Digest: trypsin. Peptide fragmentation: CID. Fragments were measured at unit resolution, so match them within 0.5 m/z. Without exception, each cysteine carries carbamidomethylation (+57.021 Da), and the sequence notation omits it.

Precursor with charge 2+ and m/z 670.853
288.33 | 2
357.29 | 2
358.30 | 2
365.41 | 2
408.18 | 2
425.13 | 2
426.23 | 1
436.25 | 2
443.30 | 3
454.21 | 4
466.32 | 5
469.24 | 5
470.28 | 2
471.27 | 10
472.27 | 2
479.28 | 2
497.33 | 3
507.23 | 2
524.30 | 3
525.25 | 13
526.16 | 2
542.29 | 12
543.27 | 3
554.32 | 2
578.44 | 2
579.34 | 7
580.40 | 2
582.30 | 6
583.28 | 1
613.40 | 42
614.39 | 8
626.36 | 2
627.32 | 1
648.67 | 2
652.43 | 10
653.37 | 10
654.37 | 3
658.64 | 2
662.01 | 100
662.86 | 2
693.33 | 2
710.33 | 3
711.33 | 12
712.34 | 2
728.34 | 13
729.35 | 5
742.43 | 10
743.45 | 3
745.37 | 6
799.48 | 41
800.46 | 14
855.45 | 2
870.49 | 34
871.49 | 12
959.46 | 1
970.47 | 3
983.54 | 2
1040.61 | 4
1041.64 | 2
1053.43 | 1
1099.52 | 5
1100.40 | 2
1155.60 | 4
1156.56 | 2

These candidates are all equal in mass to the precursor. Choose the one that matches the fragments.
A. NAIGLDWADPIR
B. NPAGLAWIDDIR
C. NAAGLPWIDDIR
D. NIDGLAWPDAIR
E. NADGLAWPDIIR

Answer E: NADGLAWPDIIR. Count the b and y ions that match: 7 for A, 5 for B, 8 for C, 4 for D and 13 for E.

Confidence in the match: 99%
Peak assignments: 662.01 [precursor-H2O++], 613.40 [y5+], 799.48 [y6+], 870.49 [y7+], 800.46 [y6+ 13C], 728.34 [b7+], 525.25 [b6-NH3+], 711.33 [b7-NH3+], 542.29 [b6+], 871.49 [y7+ 13C], 471.27 [b5+], 614.39 [y5+ 13C], 729.35 [b7+ 13C], 1040.61 [y9+], 1155.60 [y10+], 454.21 [b5-NH3+], 710.33 [b7-H2O+], 443.30 [a5+], 524.30 [b6-H2O+], 543.27 [b6+ 13C], 712.34 [b7-NH3+ 13C], 358.30 [b4+], 526.16 [b6-NH3+ 13C], 1156.56 [y10+ 13C], 472.27 [b5+ 13C], 1041.64 [y9+ 13C]